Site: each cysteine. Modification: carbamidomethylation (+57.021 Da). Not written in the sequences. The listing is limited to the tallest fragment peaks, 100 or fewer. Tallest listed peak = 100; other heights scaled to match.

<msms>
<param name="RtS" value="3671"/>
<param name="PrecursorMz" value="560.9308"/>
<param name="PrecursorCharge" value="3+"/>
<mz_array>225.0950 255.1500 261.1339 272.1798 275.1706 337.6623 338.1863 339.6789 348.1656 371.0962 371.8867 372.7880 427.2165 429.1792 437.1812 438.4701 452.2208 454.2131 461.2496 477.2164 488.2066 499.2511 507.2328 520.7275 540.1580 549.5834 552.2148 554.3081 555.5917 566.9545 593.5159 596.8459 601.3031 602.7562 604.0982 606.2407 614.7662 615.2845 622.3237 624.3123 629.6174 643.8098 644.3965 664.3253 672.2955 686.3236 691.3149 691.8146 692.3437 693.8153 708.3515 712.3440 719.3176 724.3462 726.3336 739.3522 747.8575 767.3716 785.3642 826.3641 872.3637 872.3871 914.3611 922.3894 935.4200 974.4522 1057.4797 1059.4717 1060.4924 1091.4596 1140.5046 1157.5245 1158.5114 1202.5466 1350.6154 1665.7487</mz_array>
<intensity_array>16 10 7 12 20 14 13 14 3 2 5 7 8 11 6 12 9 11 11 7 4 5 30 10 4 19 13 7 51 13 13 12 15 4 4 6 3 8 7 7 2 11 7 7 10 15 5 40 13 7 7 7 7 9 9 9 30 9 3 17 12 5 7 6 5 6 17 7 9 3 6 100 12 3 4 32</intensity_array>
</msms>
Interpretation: WISHPSFDSYWQK
Confidence: near certain
Mods: none
Monoisotopic mass: 1679.7732 Da
Error: -1.6 ppm
Intensity explained: 29%
Backbone bonds with an ion: 9 of 12
Protein match: Xaa-Pro dipeptidyl-peptidase C-terminal domain-containing protein (SAMN05444388_10272, A0A1M5IG32)
Neutral mass: 1679.771 Da
Identified fragments: y2 at 275.1706, y3 at 461.2496, y4 at 624.3123, y6 at 826.3641, y8 at 1060.4924, y9 at 1157.5245, y11^2 at 691.3149, y12^2 at 747.8575, b6 at 708.3515, b9 at 1057.4797, y9-NH3 at 1140.5046, y12-NH3^2 at 739.3522, b10-H2O at 1202.5466, a2 at 272.1798, internal SYW at 437.1812

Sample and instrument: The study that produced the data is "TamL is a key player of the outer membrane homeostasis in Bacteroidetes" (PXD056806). Organism(s): Flavobacterium johnsoniae. Sample details: medium: CYE medium. The proteins had been digested by trypsin. Instrument of acquisition: timsTOF Pro.